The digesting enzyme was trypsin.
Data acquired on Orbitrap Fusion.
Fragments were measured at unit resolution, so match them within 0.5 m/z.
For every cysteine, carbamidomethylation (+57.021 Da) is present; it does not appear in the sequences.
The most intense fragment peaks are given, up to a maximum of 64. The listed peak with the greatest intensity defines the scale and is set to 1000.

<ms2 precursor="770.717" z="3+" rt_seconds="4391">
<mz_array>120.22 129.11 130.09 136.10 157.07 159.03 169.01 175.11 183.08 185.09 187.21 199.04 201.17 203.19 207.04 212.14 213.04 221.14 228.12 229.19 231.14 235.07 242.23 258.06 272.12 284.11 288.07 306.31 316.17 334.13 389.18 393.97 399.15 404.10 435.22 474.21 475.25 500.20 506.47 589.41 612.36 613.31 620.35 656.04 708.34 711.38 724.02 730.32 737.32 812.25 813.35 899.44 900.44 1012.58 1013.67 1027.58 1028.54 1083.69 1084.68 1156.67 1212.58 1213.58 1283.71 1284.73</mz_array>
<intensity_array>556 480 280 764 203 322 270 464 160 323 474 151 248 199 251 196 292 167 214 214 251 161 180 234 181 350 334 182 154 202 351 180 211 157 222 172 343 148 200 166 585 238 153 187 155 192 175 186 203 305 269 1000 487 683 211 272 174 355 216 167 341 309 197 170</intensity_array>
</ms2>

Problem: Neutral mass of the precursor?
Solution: 2309.129 Da, the result of (m/z minus 1.00728) times 3.

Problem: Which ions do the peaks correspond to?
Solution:
y1 +R	175.11
y3 +QT	404.10
y4 +A	475.25
y5 +H	612.36
y6 +V	711.38
y7 +T	812.25
y8 +S	899.44
y9 +I	1012.58
y10 +A	1083.69
y11 +E	1212.58
y12 +A	1283.71
y13 2+ +Y	724.02
b2 +EG	187.21
b3 +F	334.13
b4 +T	435.22
b10	1027.58
y1-H2O	157.07
b2-H2O	169.01
b3-H2O	316.17
a2	159.03
F immonium	120.22
Y immonium	136.10
y5 isotope	613.31
y8 isotope	900.44
y9 isotope	1013.67
b10 isotope	1028.54
y10 isotope	1084.68
y11 isotope	1213.58
y12 isotope	1284.73

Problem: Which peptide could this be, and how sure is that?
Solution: EGFTTTGVAYAEAISTVHAQTR
Confidence in the match: 99%